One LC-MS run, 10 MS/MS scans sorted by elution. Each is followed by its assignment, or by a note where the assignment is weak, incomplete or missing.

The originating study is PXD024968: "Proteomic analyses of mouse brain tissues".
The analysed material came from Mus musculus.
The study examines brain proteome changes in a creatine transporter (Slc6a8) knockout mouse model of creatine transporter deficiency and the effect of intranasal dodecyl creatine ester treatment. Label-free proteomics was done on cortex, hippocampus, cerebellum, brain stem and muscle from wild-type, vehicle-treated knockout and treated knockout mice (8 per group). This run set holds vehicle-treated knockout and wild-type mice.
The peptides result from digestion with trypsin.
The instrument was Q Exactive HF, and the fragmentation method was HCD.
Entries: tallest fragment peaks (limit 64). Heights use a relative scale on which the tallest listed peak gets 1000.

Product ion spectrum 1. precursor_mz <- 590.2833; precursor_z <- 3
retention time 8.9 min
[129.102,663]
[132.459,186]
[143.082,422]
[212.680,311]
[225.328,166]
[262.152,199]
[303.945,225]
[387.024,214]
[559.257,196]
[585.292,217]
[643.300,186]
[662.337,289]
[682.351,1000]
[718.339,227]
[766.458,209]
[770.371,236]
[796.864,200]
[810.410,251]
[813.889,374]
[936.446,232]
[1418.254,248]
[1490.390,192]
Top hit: AASSEAAPHHQPPPESR (probable)
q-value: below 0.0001
Fragment matches:
[129.102,663] <?>
[132.459,186] <?>
[143.082,422] <b2>
[212.680,311] <?>
[225.328,166] <?>
[262.152,199] <y2>
[303.945,225] <?>
[387.024,214] <?>
[559.257,196] <?>
[585.292,217] <y5>
[643.300,186] <?>
[662.337,289] <y12^2>
[682.351,1000] <y6>
[718.339,227] <y13-NH3^2>
[766.458,209] <?>
[770.371,236] <y14^2>
[796.864,200] <?>
[810.410,251] <y7>
[813.889,374] <y15^2>
[936.446,232] <?>
[1418.254,248] <?>
[1490.390,192] <?>

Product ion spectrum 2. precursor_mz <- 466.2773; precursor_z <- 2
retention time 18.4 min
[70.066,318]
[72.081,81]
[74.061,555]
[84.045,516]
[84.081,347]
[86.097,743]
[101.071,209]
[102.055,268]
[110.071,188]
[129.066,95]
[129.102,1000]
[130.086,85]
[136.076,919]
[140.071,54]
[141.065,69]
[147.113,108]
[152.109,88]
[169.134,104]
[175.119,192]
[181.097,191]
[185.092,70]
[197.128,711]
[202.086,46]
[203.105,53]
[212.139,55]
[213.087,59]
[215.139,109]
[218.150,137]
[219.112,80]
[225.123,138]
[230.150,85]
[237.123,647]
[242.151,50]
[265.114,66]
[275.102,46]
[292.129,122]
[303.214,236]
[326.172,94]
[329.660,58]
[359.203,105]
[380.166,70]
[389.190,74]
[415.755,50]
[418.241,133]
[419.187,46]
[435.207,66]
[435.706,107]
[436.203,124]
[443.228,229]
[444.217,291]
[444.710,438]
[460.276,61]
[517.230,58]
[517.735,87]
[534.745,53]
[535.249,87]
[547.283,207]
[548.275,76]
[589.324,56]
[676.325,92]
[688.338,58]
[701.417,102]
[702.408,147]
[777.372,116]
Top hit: TKIAELEK (unlikely); else KTLEALEK (unlikely)
Fragment matches, assuming the first:
[70.066,318] <?>
[72.081,81] <?>
[74.061,555] <a1>
[84.045,516] <imm(E-H2O)>
[84.081,347] <imm(K-NH3)>
[86.097,743] <imm(L/I)>
[101.071,209] <?>
[102.055,268] <imm(E)>
[110.071,188] <?>
[129.066,95] <?>
[129.102,1000] <y1-H2O>
[130.086,85] <y1-NH3>
[136.076,919] <?>
[140.071,54] <?>
[141.065,69] <?>
[147.113,108] <y1>
[152.109,88] <?>
[169.134,104] <?>
[175.119,192] <?>
[181.097,191] <?>
[185.092,70] <?>
[197.128,711] <?>
[202.086,46] <?>
[203.105,53] <?>
[212.139,55] <b2-H2O>
[213.087,59] <?>
[215.139,109] <?>
[218.150,137] <?>
[219.112,80] <?>
[225.123,138] <?>
[230.150,85] <b2>
[237.123,647] <?>
[242.151,50] <?>
[265.114,66] <?>
[275.102,46] <?>
[292.129,122] <?>
[303.214,236] <?>
[326.172,94] <?>
[329.660,58] <?>
[359.203,105] <?>
[380.166,70] <?>
[389.190,74] <?>
[415.755,50] <y7^2>
[418.241,133] <?>
[419.187,46] <?>
[435.207,66] <?>
[435.706,107] <?>
[436.203,124] <?>
[443.228,229] <?>
[444.217,291] <?>
[444.710,438] <?>
[460.276,61] <?>
[517.230,58] <?>
[517.735,87] <?>
[534.745,53] <?>
[535.249,87] <?>
[547.283,207] <?>
[548.275,76] <?>
[589.324,56] <y5>
[676.325,92] <?>
[688.338,58] <?>
[701.417,102] <?>
[702.408,147] <y6>
[777.372,116] <?>

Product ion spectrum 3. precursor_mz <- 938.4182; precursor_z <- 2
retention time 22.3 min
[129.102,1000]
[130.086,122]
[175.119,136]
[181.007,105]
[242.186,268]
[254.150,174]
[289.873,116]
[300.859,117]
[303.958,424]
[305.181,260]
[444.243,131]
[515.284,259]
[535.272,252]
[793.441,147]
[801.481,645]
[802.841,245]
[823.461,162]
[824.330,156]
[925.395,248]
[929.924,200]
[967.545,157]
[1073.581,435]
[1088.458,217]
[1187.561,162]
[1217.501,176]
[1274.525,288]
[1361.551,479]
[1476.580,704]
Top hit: ASLKDSGEYTC[+57.0215]ETEASK (confident)
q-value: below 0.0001
Fragment matches:
[129.102,1000] <y1-H2O>
[130.086,122] <y1-NH3>
[175.119,136] <?>
[181.007,105] <?>
[242.186,268] <internal-LK>
[254.150,174] <b3-H2O>
[289.873,116] <?>
[300.859,117] <?>
[303.958,424] <?>
[305.181,260] <y3>
[444.243,131] <internal-SLKD>
[515.284,259] <b5>
[535.272,252] <y5>
[793.441,147] <?>
[801.481,645] <?>
[802.841,245] <y14^2>
[823.461,162] <?>
[824.330,156] <?>
[925.395,248] <y8>
[929.924,200] <?>
[967.545,157] <?>
[1073.581,435] <?>
[1088.458,217] <y9>
[1187.561,162] <?>
[1217.501,176] <y10>
[1274.525,288] <y11>
[1361.551,479] <y12>
[1476.580,704] <y13>

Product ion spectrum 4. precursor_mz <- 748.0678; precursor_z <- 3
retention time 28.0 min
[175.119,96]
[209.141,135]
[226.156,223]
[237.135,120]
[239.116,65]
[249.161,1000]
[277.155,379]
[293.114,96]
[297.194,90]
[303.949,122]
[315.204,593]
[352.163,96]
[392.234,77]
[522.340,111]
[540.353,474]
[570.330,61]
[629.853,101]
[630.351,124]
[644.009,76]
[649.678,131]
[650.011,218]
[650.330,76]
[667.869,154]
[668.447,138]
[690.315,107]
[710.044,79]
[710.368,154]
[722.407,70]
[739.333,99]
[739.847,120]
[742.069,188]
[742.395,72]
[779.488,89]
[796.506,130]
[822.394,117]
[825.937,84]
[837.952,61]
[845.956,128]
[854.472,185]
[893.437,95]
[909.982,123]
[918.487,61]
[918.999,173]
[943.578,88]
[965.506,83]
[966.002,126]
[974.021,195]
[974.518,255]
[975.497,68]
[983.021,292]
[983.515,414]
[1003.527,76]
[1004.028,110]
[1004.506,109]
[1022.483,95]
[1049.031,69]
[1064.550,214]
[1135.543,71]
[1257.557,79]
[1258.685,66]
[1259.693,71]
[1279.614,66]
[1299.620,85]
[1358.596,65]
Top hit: HVDLKWEPPKNDGGRPIQR (probable)
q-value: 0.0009
Fragment matches:
[175.119,96] <y1>
[209.141,135] <a2>
[226.156,223] <?>
[237.135,120] <b2>
[239.116,65] <?>
[249.161,1000] <?>
[277.155,379] <?>
[293.114,96] <?>
[297.194,90] <?>
[303.949,122] <?>
[315.204,593] <?>
[352.163,96] <b3>
[392.234,77] <y7^2>
[522.340,111] <?>
[540.353,474] <?>
[570.330,61] <?>
[629.853,101] <?>
[630.351,124] <?>
[644.009,76] <?>
[649.678,131] <?>
[650.011,218] <?>
[650.330,76] <?>
[667.869,154] <y12^2>
[668.447,138] <?>
[690.315,107] <?>
[710.044,79] <?>
[710.368,154] <?>
[722.407,70] <?>
[739.333,99] <?>
[739.847,120] <?>
[742.069,188] <precursor-H2O^3>
[742.395,72] <precursor-NH3^3>
[779.488,89] <?>
[796.506,130] <?>
[822.394,117] <?>
[825.937,84] <?>
[837.952,61] <?>
[845.956,128] <?>
[854.472,185] <?>
[893.437,95] <?>
[909.982,123] <?>
[918.487,61] <?>
[918.999,173] <?>
[943.578,88] <?>
[965.506,83] <?>
[966.002,126] <?>
[974.021,195] <?>
[974.518,255] <?>
[975.497,68] <?>
[983.021,292] <?>
[983.515,414] <?>
[1003.527,76] <y17^2>
[1004.028,110] <y17^2+i>
[1004.506,109] <?>
[1022.483,95] <?>
[1049.031,69] <?>
[1064.550,214] <?>
[1135.543,71] <?>
[1257.557,79] <?>
[1258.685,66] <?>
[1259.693,71] <?>
[1279.614,66] <?>
[1299.620,85] <?>
[1358.596,65] <?>

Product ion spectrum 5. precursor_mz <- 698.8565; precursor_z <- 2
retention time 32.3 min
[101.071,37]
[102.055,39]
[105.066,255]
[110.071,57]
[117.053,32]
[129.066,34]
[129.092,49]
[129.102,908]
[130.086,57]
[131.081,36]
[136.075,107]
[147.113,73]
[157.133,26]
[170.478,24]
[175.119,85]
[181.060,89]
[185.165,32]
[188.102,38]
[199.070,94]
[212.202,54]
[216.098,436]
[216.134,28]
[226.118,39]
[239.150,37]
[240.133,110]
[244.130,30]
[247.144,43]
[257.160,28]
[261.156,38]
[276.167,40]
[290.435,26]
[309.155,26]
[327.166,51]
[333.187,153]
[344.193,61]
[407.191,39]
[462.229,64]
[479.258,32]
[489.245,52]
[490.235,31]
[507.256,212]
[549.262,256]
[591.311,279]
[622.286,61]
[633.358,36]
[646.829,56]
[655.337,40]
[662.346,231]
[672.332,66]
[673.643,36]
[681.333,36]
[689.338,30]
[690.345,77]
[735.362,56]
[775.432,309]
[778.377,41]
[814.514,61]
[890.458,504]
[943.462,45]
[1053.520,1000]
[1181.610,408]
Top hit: SQKYDLLSEGTR (confident)
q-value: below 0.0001
Fragment matches:
[101.071,37] <imm(Q)>
[102.055,39] <imm(E)>
[105.066,255] <?>
[110.071,57] <?>
[117.053,32] <?>
[129.066,34] <?>
[129.092,49] <?>
[129.102,908] <?>
[130.086,57] <?>
[131.081,36] <?>
[136.075,107] <imm(Y)>
[147.113,73] <?>
[157.133,26] <?>
[170.478,24] <?>
[175.119,85] <y1>
[181.060,89] <?>
[185.165,32] <?>
[188.102,38] <a2>
[199.070,94] <b2-NH3>
[212.202,54] <?>
[216.098,436] <b2>
[216.134,28] <?>
[226.118,39] <?>
[239.150,37] <?>
[240.133,110] <?>
[244.130,30] <?>
[247.144,43] <?>
[257.160,28] <internal-QK>
[261.156,38] <?>
[276.167,40] <y2>
[290.435,26] <?>
[309.155,26] <?>
[327.166,51] <b3-NH3>
[333.187,153] <y3>
[344.193,61] <b3>
[407.191,39] <internal-KYD>
[462.229,64] <y4>
[479.258,32] <a4>
[489.245,52] <b4-H2O>
[490.235,31] <?>
[507.256,212] <b4>
[549.262,256] <y5>
[591.311,279] <y10^2>
[622.286,61] <b5>
[633.358,36] <?>
[646.829,56] <y11-NH3^2>
[655.337,40] <y11^2>
[662.346,231] <y6>
[672.332,66] <?>
[673.643,36] <?>
[681.333,36] <?>
[689.338,30] <?>
[690.345,77] <precursor-NH3^2>
[735.362,56] <b6>
[775.432,309] <y7>
[778.377,41] <?>
[814.514,61] <?>
[890.458,504] <y8>
[943.462,45] <?>
[1053.520,1000] <y9>
[1181.610,408] <y10>

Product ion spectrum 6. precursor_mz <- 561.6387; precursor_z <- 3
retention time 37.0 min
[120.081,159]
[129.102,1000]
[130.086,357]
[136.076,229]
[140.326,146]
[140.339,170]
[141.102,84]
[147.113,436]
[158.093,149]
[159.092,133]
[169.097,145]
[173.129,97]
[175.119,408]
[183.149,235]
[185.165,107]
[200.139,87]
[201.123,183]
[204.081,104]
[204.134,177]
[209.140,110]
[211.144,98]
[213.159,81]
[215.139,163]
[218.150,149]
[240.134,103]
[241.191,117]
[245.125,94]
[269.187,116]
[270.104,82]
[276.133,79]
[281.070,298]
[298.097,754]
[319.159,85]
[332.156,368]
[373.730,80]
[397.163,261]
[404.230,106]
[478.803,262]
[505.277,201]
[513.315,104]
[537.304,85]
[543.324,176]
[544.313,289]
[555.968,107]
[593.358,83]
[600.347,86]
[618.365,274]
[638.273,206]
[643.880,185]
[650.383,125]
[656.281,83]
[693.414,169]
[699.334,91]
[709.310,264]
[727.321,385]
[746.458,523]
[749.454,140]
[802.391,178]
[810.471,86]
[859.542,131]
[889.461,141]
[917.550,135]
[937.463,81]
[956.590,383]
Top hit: C[+57.0215]HVTGTAPIKITWAK (confident)
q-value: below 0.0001
Fragment matches:
[120.081,159] <?>
[129.102,1000] <y1-H2O>
[130.086,357] <y1-NH3>
[136.076,229] <?>
[140.326,146] <?>
[140.339,170] <?>
[141.102,84] <internal-AP-CO>
[147.113,436] <y1>
[158.093,149] <?>
[159.092,133] <imm(W)>
[169.097,145] <internal-AP>
[173.129,97] <?>
[175.119,408] <?>
[183.149,235] <internal-PI-CO>
[185.165,107] <?>
[200.139,87] <y2-H2O>
[201.123,183] <y2-NH3>
[204.081,104] <?>
[204.134,177] <?>
[209.140,110] <?>
[211.144,98] <internal-PI>
[213.159,81] <?>
[215.139,163] <internal-IT>
[218.150,149] <y2>
[240.134,103] <?>
[241.191,117] <?>
[245.125,94] <?>
[269.187,116] <?>
[270.104,82] <a2>
[276.133,79] <?>
[281.070,298] <?>
[298.097,754] <b2>
[319.159,85] <?>
[332.156,368] <?>
[373.730,80] <y6^2>
[397.163,261] <b3>
[404.230,106] <y3>
[478.803,262] <y8^2>
[505.277,201] <y4>
[513.315,104] <?>
[537.304,85] <?>
[543.324,176] <?>
[544.313,289] <?>
[555.968,107] <precursor-NH3^3>
[593.358,83] <y11^2>
[600.347,86] <y5-H2O>
[618.365,274] <y5>
[638.273,206] <b6-H2O>
[643.880,185] <y12^2>
[650.383,125] <?>
[656.281,83] <b6>
[693.414,169] <y13^2>
[699.334,91] <?>
[709.310,264] <b7-H2O>
[727.321,385] <b7>
[746.458,523] <y6>
[749.454,140] <?>
[802.391,178] <?>
[810.471,86] <?>
[859.542,131] <y7>
[889.461,141] <?>
[917.550,135] <?>
[937.463,81] <b9>
[956.590,383] <y8>

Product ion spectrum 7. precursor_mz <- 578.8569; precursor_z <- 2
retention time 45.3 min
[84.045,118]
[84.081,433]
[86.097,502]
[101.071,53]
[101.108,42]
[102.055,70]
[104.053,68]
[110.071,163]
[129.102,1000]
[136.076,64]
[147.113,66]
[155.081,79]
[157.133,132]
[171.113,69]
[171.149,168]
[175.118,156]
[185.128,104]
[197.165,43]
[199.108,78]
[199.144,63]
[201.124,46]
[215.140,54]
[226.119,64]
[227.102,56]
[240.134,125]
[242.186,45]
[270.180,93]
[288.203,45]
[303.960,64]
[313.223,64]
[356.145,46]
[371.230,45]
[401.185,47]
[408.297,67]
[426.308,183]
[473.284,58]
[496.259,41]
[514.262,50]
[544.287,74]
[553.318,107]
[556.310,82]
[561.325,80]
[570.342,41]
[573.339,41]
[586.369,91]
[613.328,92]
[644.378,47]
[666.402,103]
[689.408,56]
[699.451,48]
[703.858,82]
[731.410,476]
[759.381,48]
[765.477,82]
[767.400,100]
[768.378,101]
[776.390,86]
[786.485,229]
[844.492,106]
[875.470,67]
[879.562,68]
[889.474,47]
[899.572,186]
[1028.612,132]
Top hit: KEISILNIAR (confident)
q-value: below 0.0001
Fragment matches:
[84.045,118] <imm(E-H2O)>
[84.081,433] <imm(K-NH3)>
[86.097,502] <imm(L/I)>
[101.071,53] <?>
[101.108,42] <a1>
[102.055,70] <imm(E)>
[104.053,68] <?>
[110.071,163] <?>
[129.102,1000] <?>
[136.076,64] <?>
[147.113,66] <?>
[155.081,79] <?>
[157.133,132] <?>
[171.113,69] <?>
[171.149,168] <?>
[175.118,156] <y1>
[185.128,104] <?>
[197.165,43] <?>
[199.108,78] <?>
[199.144,63] <?>
[201.124,46] <?>
[215.140,54] <?>
[226.119,64] <?>
[227.102,56] <?>
[240.134,125] <b2-H2O>
[242.186,45] <?>
[270.180,93] <?>
[288.203,45] <?>
[303.960,64] <?>
[313.223,64] <?>
[356.145,46] <?>
[371.230,45] <b3>
[401.185,47] <?>
[408.297,67] <?>
[426.308,183] <?>
[473.284,58] <y4>
[496.259,41] <?>
[514.262,50] <?>
[544.287,74] <?>
[553.318,107] <?>
[556.310,82] <?>
[561.325,80] <?>
[570.342,41] <precursor-NH3^2>
[573.339,41] <?>
[586.369,91] <y5>
[613.328,92] <?>
[644.378,47] <?>
[666.402,103] <?>
[689.408,56] <?>
[699.451,48] <y6>
[703.858,82] <?>
[731.410,476] <?>
[759.381,48] <?>
[765.477,82] <?>
[767.400,100] <?>
[768.378,101] <?>
[776.390,86] <?>
[786.485,229] <y7>
[844.492,106] <?>
[875.470,67] <?>
[879.562,68] <?>
[889.474,47] <?>
[899.572,186] <y8>
[1028.612,132] <y9>

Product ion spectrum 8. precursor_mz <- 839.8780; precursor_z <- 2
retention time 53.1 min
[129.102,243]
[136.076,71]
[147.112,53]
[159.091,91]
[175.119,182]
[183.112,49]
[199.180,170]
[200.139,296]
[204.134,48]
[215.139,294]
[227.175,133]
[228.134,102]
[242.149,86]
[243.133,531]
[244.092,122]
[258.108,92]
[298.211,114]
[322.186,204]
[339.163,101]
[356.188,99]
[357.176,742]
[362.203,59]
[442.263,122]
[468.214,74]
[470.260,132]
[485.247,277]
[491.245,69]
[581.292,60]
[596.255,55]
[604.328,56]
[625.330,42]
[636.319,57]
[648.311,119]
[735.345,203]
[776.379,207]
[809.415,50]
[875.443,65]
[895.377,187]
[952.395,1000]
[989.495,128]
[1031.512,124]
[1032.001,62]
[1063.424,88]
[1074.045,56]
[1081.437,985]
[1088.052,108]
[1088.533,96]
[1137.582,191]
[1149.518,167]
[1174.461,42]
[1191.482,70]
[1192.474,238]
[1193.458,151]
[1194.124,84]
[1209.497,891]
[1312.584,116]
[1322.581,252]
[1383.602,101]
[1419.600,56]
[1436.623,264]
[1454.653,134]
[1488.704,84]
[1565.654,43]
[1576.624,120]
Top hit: IENLQEGC[+57.0215]SYYFR (confident)
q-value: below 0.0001
Fragment matches:
[129.102,243] <?>
[136.076,71] <imm(Y)>
[147.112,53] <?>
[159.091,91] <?>
[175.119,182] <y1>
[183.112,49] <?>
[199.180,170] <?>
[200.139,296] <internal-NL-CO>
[204.134,48] <?>
[215.139,294] <a2>
[227.175,133] <?>
[228.134,102] <internal-NL>
[242.149,86] <internal-LQ>
[243.133,531] <b2>
[244.092,122] <internal-EN>
[258.108,92] <internal-QE>
[298.211,114] <?>
[322.186,204] <y2>
[339.163,101] <b3-H2O>
[356.188,99] <?>
[357.176,742] <b3>
[362.203,59] <?>
[442.263,122] <a4>
[468.214,74] <?>
[470.260,132] <b4>
[485.247,277] <y3>
[491.245,69] <?>
[581.292,60] <b5-NH3>
[596.255,55] <?>
[604.328,56] <?>
[625.330,42] <?>
[636.319,57] <?>
[648.311,119] <y4>
[735.345,203] <y5>
[776.379,207] <?>
[809.415,50] <?>
[875.443,65] <?>
[895.377,187] <y6>
[952.395,1000] <y7>
[989.495,128] <?>
[1031.512,124] <?>
[1032.001,62] <?>
[1063.424,88] <y8-H2O>
[1074.045,56] <?>
[1081.437,985] <y8>
[1088.052,108] <?>
[1088.533,96] <?>
[1137.582,191] <?>
[1149.518,167] <?>
[1174.461,42] <?>
[1191.482,70] <y9-H2O>
[1192.474,238] <y9-NH3>
[1193.458,151] <?>
[1194.124,84] <?>
[1209.497,891] <y9>
[1312.584,116] <?>
[1322.581,252] <y10>
[1383.602,101] <?>
[1419.600,56] <y11-NH3>
[1436.623,264] <y11>
[1454.653,134] <?>
[1488.704,84] <?>
[1565.654,43] <y12>
[1576.624,120] <?>

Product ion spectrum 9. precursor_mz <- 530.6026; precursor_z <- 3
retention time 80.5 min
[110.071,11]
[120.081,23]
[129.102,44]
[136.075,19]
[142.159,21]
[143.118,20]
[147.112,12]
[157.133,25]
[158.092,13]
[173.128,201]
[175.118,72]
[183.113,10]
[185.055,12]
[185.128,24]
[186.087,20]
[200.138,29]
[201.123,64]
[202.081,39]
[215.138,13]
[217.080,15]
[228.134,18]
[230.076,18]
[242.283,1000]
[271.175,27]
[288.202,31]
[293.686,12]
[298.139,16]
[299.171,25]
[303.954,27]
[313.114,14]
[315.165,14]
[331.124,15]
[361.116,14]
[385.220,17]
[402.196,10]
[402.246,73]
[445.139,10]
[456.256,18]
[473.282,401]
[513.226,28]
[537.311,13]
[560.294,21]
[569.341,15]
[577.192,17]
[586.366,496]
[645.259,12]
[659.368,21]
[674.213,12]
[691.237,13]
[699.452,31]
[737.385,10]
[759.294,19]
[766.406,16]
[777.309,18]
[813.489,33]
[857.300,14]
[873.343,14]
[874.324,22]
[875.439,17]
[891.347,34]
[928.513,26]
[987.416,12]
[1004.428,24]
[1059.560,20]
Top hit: SLNSEMDNILANLR (confident)
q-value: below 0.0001
Fragment matches:
[110.071,11] <?>
[120.081,23] <?>
[129.102,44] <?>
[136.075,19] <?>
[142.159,21] <?>
[143.118,20] <?>
[147.112,12] <?>
[157.133,25] <internal-LA-CO>
[158.092,13] <y1-NH3>
[173.128,201] <a2>
[175.118,72] <y1>
[183.113,10] <b2-H2O>
[185.055,12] <?>
[185.128,24] <internal-LA>
[186.087,20] <internal-AN>
[200.138,29] <internal-LN-CO>
[201.123,64] <b2>
[202.081,39] <internal-NS>
[215.138,13] <?>
[217.080,15] <internal-SE>
[228.134,18] <internal-LN>
[230.076,18] <internal-DN>
[242.283,1000] <?>
[271.175,27] <y2-NH3>
[288.202,31] <y2>
[293.686,12] <y5^2>
[298.139,16] <b3-NH3>
[299.171,25] <internal-LAN>
[303.954,27] <?>
[313.114,14] <internal-NSE-H2O>
[315.165,14] <b3>
[331.124,15] <internal-NSE>
[361.116,14] <internal-MDN>
[385.220,17] <y3-NH3>
[402.196,10] <b4>
[402.246,73] <y3>
[445.139,10] <?>
[456.256,18] <y4-NH3>
[473.282,401] <y4>
[513.226,28] <b5-H2O>
[537.311,13] <?>
[560.294,21] <?>
[569.341,15] <y5-NH3>
[577.192,17] <?>
[586.366,496] <y5>
[645.259,12] <b6-NH3>
[659.368,21] <?>
[674.213,12] <?>
[691.237,13] <?>
[699.452,31] <y6>
[737.385,10] <?>
[759.294,19] <b7-H2O>
[766.406,16] <?>
[777.309,18] <b7>
[813.489,33] <y7>
[857.300,14] <?>
[873.343,14] <b8-H2O>
[874.324,22] <b8-NH3>
[875.439,17] <?>
[891.347,34] <b8>
[928.513,26] <y8>
[987.416,12] <b9-NH3>
[1004.428,24] <b9>
[1059.560,20] <y9>

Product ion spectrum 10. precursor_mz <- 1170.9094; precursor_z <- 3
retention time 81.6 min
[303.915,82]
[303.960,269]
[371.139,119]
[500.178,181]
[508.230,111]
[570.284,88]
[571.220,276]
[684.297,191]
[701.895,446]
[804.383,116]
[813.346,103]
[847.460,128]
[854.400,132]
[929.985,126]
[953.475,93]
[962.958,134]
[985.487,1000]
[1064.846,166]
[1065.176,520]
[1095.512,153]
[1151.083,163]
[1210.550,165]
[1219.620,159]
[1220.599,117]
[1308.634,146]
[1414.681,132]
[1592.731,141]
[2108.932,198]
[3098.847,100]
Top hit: [-17.0265]-QVC[+57.0215]EALEFLHSQNIGHFDIRPENIIYQTR (probable)
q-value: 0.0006
Fragment matches:
[303.915,82] <?>
[303.960,269] <?>
[371.139,119] <b3>
[500.178,181] <b4>
[508.230,111] <?>
[570.284,88] <?>
[571.220,276] <b5>
[684.297,191] <b6>
[701.895,446] <y11^2>
[804.383,116] <?>
[813.346,103] <b7>
[847.460,128] <?>
[854.400,132] <?>
[929.985,126] <y15^2>
[953.475,93] <?>
[962.958,134] <?>
[985.487,1000] <?>
[1064.846,166] <?>
[1065.176,520] <?>
[1095.512,153] <?>
[1151.083,163] <y19^2>
[1210.550,165] <b10>
[1219.620,159] <y20^2>
[1220.599,117] <?>
[1308.634,146] <?>
[1414.681,132] <?>
[1592.731,141] <?>
[2108.932,198] <b18>
[3098.847,100] <?>